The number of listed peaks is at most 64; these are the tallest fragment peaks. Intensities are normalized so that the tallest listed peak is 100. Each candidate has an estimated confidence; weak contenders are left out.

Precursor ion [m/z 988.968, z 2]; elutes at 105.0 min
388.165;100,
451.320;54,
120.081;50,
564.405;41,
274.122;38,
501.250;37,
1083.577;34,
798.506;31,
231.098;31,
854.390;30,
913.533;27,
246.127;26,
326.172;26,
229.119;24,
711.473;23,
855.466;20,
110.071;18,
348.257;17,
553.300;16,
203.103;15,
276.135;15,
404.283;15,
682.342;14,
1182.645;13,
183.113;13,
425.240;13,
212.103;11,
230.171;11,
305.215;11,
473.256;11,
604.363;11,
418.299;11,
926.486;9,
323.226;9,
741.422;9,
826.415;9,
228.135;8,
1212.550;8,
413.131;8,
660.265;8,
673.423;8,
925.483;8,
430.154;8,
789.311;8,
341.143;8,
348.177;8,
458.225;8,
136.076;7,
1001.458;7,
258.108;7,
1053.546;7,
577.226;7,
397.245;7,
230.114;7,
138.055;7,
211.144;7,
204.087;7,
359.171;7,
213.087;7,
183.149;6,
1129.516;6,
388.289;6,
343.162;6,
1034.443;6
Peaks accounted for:
388.165	b3
120.081	imm F
274.122	b2
501.250	b4
246.127	a2
326.172	internal-PLD
229.119	y2-H2O
553.300	internal-PLDVQ
682.342	internal-PLDVQE
425.240	internal-PLDV
473.256	a4
926.486	b8 13C
826.415	b7
925.483	b8
430.154	internal-QEGD
348.177	y3
458.225	y4-H2O
1053.546	b9
343.162	internal-DVQ
1034.443	y9-H2O
Proposed sequence: C[+57.0215]LNLPLDVQEGDFQTEV 90%
PTMs: carbamidomethylation on C1
Monoisotopic mass: 1975.9197 Da
Bond coverage: 7 of 16
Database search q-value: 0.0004
From protein: Adhesion G protein-coupled receptor B3 (Adgrb3, D4A831)
Position in protein: 1506-1522
Residues the ladder does not order: C1-L2, P5-D7, E10-Q14, T15-V17

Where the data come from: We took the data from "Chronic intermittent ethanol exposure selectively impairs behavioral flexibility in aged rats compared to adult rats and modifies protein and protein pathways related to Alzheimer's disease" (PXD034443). organism=Rattus norvegicus. Sample conditions: material: hippocampus; time: young adult (8 weeks old at start); tmt mix: ethanol gavage and water gavage rats; fraction: 7. The digest was prepared with trypsin. The data come from Q Exactive HF.